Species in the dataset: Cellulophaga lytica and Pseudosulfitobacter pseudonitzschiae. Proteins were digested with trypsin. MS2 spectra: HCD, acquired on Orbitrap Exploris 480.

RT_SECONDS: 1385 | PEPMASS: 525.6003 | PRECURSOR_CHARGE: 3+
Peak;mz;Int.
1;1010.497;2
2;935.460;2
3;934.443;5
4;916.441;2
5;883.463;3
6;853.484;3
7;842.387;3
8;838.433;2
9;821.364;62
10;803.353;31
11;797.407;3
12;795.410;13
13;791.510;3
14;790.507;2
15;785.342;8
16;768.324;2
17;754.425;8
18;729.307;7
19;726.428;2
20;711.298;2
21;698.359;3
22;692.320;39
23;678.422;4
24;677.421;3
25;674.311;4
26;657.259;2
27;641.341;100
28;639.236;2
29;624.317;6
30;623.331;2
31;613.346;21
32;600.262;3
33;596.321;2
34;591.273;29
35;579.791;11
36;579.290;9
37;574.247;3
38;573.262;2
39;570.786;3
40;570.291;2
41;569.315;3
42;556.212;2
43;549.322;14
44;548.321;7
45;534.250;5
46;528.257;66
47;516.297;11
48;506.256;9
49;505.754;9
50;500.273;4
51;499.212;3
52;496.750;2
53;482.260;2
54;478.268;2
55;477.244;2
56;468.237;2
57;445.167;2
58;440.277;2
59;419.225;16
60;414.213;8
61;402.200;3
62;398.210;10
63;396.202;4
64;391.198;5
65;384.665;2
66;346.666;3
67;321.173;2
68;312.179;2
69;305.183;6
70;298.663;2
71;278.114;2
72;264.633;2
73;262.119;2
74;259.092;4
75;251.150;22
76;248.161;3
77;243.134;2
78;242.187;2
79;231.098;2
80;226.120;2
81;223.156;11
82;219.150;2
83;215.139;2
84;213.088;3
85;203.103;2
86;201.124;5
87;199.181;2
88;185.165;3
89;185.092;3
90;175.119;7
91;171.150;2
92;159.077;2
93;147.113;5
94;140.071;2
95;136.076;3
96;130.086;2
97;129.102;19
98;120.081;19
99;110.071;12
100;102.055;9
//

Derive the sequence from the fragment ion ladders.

For precursor m/z 525.6003 and charge 3+: neutral mass 1573.779 Da.

y series read C-terminus first; origin at water plus a proton (19.018):
y1 147.113: +128.095 = K
y2 248.161: +101.048 = T
y3 305.183: +57.022 = G
y4 419.225: +114.042 = N
y5 534.250: +115.025 = D
y6 591.273: +57.023 = G
y7 692.320: +101.047 = T
y8 821.364: +129.044 = E
y9 934.443: +113.079 = L/I
Last y ion to MH+: 640.34 = a stretch of undetermined residues

b series, read from the N-terminus, starting from a proton (1.007):
b2 251.150: +250.143 = perhaps H + L/I (order unknown)
b3 414.213: +163.063 = Y
b4 528.257: +114.044 = N
b5 641.341: +113.084 = L/I
b6 754.425: +113.084 = L/I
b7 883.463: +129.038 = E

Reading, N- to C-terminus: <250.143>YNLLETGDNGTK (unresolved stretches are given as masses). L = Leu or Ile.

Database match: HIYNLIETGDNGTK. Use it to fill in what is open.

Gap 250.143 -> HI (250.143)
The whole peptide comes to 1573.774 Da, against 1573.779 measured.

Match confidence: near certain
Peak assignments: 102.055: Imm-E | 110.071: Imm-H | 129.102: y1-18 | 130.086: y1-17 | 136.076: Imm-Y | 147.113: y1 | 159.077: int(TG) | 203.103: int(ET-28) | 213.088: int(ET-18) | 215.139: int(IE-28) | 223.156: a2 | 231.098: int(ET) | 243.134: int(IE) | 248.161: y2 | 251.150: b2 | 264.633: b4(2+) | 278.114: int(YN) | 305.183: y3 | 321.173: b5(2+) | 346.666: y7(2+) | 391.198: int(IYN) | 396.202: b3-18 | 402.200: y4-17 | 414.213: b3 | 419.225: y4 | 528.257: b4 | 534.250: y5 | 573.262: y6-18 | 574.247: y6-17 | 591.273: y6 | 613.346: a5 | 623.331: b5-18 | 624.317: b5-17 | 641.341: b5 | 674.311: y7-18 | 692.320: y7 | 726.428: a6 | 754.425: b6 | 803.353: y8-18 | 821.364: y8 | 883.463: b7 | 916.441: y9-18 | 934.443: y9
Likely interfering peptide: TPQSADELVFGGTPEEKHR (4+, m/z 525.26): 175.119: y1 | 312.179: y2 | 569.315: y4 | 600.262: b6 | 698.359: y5 | 729.307: b7 | 795.410: y6 | 842.387: b8 | 1010.497: y9